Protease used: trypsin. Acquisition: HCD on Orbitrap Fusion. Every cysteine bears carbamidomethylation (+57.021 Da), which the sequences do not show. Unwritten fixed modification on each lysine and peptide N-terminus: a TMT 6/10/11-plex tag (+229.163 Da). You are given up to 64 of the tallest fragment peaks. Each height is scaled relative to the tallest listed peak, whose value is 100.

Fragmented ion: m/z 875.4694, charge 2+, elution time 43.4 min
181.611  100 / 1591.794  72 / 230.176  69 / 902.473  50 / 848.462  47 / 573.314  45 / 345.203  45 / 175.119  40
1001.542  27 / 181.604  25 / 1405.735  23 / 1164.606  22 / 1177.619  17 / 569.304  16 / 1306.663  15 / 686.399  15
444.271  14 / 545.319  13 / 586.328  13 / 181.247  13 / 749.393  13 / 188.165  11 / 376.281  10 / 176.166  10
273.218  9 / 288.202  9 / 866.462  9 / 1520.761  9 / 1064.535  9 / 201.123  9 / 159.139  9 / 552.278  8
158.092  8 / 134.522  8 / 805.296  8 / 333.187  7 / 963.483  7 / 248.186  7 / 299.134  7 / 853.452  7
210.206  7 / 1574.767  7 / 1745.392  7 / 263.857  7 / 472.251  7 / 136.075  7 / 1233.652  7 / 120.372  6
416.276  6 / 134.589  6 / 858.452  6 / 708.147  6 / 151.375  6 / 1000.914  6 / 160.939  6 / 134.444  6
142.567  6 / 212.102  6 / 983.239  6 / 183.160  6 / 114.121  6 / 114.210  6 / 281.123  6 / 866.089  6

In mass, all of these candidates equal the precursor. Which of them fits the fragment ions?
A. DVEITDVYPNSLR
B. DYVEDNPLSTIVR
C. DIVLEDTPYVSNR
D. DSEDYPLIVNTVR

Option A, DVEITDVYPNSLR. Matched b and y ions stand at 17 for A, 3 for B, 3 for C and 3 for D.

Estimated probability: 0.99
Identified fragments:
175.12 → y1
288.20 → y2
586.33 → y5
749.39 → y6
848.46 → y7
963.48 → y8
1064.54 → y9
1177.62 → y10
1306.66 → y11
1405.74 → y12
345.20 → b1
444.27 → b2
573.31 → b3
686.40 → b4
902.47 → b6
1001.54 → b7
1164.61 → b8
158.09 → y1-17
472.25 → y4-17
569.30 → y5-17
416.28 → a2
545.32 → a3
866.46 → p-18(2+)
201.12 → int. SL
212.10 → int. PN
281.12 → int. PNS-18
299.13 → int. PNS
136.08 → immonium Y